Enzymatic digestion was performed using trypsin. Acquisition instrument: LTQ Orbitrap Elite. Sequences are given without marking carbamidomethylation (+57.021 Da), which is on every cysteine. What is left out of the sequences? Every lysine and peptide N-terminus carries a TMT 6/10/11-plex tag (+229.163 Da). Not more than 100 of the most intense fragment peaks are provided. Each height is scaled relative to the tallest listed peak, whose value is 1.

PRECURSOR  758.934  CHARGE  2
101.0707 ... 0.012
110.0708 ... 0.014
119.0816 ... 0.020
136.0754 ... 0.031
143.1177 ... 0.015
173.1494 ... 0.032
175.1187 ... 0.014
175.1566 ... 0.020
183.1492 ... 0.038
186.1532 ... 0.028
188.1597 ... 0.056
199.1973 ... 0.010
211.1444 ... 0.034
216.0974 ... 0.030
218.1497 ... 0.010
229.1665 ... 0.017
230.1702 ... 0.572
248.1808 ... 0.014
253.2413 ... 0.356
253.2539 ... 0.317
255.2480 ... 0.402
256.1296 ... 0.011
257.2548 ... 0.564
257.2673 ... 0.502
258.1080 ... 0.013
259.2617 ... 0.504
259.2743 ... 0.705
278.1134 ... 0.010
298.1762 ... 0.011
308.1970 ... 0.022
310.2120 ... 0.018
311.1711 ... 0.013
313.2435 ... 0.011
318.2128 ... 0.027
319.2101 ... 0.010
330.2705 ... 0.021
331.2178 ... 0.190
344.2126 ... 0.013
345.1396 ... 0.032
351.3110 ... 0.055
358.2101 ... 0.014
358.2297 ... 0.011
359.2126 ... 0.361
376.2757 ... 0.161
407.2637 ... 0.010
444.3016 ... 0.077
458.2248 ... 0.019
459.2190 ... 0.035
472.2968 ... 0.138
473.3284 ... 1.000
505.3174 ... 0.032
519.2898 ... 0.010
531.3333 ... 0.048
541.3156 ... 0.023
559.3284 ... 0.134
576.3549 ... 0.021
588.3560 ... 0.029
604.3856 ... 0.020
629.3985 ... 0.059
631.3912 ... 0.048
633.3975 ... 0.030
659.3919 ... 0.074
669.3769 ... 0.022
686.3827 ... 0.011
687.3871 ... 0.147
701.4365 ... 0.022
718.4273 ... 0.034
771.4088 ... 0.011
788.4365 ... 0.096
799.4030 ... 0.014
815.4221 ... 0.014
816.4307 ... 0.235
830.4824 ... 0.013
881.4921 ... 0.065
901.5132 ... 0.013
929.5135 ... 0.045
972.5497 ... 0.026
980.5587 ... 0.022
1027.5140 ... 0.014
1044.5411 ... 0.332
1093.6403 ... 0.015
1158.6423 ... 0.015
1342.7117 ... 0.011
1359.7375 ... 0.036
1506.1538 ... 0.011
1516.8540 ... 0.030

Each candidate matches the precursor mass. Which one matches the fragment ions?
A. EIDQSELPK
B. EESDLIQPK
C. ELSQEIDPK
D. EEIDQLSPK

The answer is C. Matching the b and y ions to the spectrum gives 7 for A, 5 for B, 12 for C and 5 for D.

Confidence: confident
Peak assignments:
101.0707 → imm(Q)
230.1702 → whole tag
331.2178 → a1
345.1396 → internal SQE
359.2126 → b1
376.2757 → y1
444.3016 → a2
458.2248 → internal LSQE
472.2968 → b2
473.3284 → y2
531.3333 → a3
541.3156 → b3-H2O
559.3284 → b3
588.3560 → y3
659.3919 → a4
669.3769 → b4-H2O
687.3871 → b4
701.4365 → y4
788.4365 → a5
799.4030 → b5-NH3
816.4307 → b5
830.4824 → y5
901.5132 → a6
929.5135 → b6
1027.5140 → b7-NH3
1044.5411 → b7
1516.8540 → precursor